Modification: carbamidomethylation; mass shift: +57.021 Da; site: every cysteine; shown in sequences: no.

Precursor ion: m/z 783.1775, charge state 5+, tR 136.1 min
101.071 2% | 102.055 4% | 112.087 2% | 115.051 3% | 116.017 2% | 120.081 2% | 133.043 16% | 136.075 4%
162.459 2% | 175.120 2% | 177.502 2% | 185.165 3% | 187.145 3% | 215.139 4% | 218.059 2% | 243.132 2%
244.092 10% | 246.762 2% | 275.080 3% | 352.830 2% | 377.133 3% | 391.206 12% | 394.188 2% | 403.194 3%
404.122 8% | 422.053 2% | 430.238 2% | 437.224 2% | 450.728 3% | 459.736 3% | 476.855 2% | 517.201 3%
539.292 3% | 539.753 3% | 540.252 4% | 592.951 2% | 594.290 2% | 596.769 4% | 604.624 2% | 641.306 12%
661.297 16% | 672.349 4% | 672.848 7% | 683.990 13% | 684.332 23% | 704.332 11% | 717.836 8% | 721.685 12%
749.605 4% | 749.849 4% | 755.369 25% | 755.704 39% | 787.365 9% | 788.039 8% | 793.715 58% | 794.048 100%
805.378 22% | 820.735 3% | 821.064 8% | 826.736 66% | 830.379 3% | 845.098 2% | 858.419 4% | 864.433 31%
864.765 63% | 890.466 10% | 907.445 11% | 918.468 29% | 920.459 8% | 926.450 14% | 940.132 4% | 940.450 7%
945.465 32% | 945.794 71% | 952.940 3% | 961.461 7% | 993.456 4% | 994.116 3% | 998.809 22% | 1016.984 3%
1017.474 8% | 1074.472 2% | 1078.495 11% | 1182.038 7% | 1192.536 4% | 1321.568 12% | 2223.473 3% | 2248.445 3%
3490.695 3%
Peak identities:
175.120: y1 +R
430.238: y4 +PAS
594.290: y10^2+
672.349: y11^2+ +R
961.461: y16^2+
641.306: y16^3+
683.990: y17^3+ +Q
721.685: y18^3+ +L
755.369: y19^3+ +T
793.715: y20^3+ +D
826.736: y21^3+ +V
864.433: y22^3+ +L
907.445: y23^3+ +E
926.450: y24^3+ +G
945.465: y25^3+ +G
998.809: y26^3+ +C
391.206: b3 +AYR
704.332: b6 +PSE
805.378: b7 +T
403.194: b7^2+
918.468: b8 +L
459.736: b8^2+
1078.495: b9 +C
539.753: b9^2+
1192.536: b11 +GG
596.769: b11^2+
1321.568: b12 +E
661.297: b12^2+
717.836: b13^2+ +L
749.849: y13-NH3^2+
952.940: y16-NH3^2+
1016.984: y17-NH3^2+
787.365: b7-H2O
394.188: b7-H2O^2+
450.728: b8-H2O^2+
890.466: a8
115.051: GG internal
187.145: TL-CO internal
215.139: TL internal
218.059: CG internal
243.132: EL internal
244.092: GGE internal
275.080: CGG internal
404.122: CGGE internal
101.071: immonium Q
102.055: immonium E
112.087: immonium R-NH3
120.081: immonium F
133.043: immonium C(cam)
136.075: immonium Y
540.252: b9^2+ 13C
672.848: y11^2+ 13C
755.704: y19^3+ 13C
794.048: y20^3+ 13C
864.765: y22^3+ 13C
945.794: y25^3+ 13C
Candidates:
  AYRPSETLCGGELVDTLQFVCGDRGFYFSRPASR: 0.99
PTMs: only the fixed ones
Molecular formula: C171H259N49O53S2
Monoisotopic mass: 3910.8519 Da
Share of listed intensity explained: 86%
Bond coverage: 18 of 33
From protein: Insulin-like growth factor 2 (IGF2, P01344)
Location: 25-58
Organism: Homo sapiens
Neutral mass: 3910.851 Da

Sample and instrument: Sample origin: Homo sapiens. Experimental condition: material: UPS1 protein standard spike-in; dose: 600 fmol UPS1; method: Q Exactive shotgun LC-MS/MS. The data were collected using HCD fragmentation.